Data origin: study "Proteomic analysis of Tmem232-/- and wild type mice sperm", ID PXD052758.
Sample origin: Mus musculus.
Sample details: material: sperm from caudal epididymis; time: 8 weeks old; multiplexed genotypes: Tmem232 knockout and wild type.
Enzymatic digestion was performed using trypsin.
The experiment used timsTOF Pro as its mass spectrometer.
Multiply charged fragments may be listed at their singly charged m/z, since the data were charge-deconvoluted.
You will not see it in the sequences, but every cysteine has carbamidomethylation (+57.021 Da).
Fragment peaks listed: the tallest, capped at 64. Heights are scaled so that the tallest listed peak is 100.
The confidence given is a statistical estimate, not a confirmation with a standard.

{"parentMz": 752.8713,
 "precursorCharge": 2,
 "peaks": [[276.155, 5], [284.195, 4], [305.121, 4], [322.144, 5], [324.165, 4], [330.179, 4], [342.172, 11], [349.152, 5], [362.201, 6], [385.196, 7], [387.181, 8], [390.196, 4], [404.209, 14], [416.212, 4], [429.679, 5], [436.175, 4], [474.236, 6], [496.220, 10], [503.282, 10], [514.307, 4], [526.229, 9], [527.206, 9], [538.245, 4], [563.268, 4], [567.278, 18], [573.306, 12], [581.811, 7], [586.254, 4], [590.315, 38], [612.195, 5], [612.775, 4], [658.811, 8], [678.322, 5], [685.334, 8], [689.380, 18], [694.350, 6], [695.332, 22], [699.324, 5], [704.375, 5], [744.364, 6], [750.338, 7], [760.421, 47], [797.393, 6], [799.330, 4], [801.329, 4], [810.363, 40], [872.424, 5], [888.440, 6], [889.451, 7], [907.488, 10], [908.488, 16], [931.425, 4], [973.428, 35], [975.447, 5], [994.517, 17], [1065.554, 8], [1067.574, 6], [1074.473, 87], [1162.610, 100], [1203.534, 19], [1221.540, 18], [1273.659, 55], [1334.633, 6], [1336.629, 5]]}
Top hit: AVLFTYDQYQEK, confident, 99%
Error: +2.3 ppm
Order not fixed by the main ion series: A1-V2, E11-K12
Peak labels: 276.155: y2, 284.195: b3, 387.181: y3-NH3, 404.209: y3, 514.307: b5-H2O, 567.278: y4, 658.811: y10-H2O++, 695.332: y5, 744.364: precursor-NH3++, 810.363: y6, 973.428: y7, 1074.473: y8, 1203.534: y9-H2O, 1221.540: y9, 1334.633: y10